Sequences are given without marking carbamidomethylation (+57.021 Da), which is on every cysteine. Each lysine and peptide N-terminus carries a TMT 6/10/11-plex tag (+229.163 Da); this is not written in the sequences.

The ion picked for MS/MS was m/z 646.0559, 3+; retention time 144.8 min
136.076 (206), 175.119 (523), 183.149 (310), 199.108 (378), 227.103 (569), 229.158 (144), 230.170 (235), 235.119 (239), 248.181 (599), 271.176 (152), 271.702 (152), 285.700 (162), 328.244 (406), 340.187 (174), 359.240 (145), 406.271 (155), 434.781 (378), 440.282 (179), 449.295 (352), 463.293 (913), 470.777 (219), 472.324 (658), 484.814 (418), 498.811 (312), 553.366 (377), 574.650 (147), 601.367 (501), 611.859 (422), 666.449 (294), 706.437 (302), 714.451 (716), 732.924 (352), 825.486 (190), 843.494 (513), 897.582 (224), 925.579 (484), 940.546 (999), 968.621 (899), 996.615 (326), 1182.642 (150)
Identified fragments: y1 (175.12), y3 (359.24), y4 (472.32), y5 (601.37), y6 (714.45), y7 (843.49), y8 (940.55), y8++ (470.78), y12 (1182.64), b2++ (229.16), b3++ (285.70), b6++ (406.27), b7++ (434.78), b8 (925.58), b8++ (463.29), b9 (996.62), b9++ (498.81), b11++ (611.86), b13++ (732.92), y2-NH3 (271.18), y7-H2O (825.49), b2-NH3 (440.28), b3-NH3 (553.37), b4-NH3 (666.45), a8 (897.58), a9 (968.62), internal PE-CO (199.11), internal PE (227.10), internal PEI (340.19), cleaved tag (230.17)
Matches:
* RALIAGGGAPEIELALR | 99%
Mods: only the fixed ones
Elemental formula: C83[13C]4H151N24[15N]O24
Calculated mass: 1935.1468 Da
Explained intensity: 79%
Bond coverage: 13 of 16
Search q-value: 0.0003
Measured neutral mass: 1935.146 Da
Order not shown by the fragments: R1-A2, I4-A5, A15-L16

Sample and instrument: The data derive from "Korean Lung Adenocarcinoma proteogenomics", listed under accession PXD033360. Species sampled: Homo sapiens. Sample conditions: material: lung tissue; clinical group: never-smoker lung adenocarcinoma without EGFR or ALK alteration; extract: tryptic peptides, high-pH reversed-phase fraction, global proteome; fraction: 5. Proteins were proteolysed with trypsin. The instrument in this experiment was Q Exactive; ions were fragmented by HCD.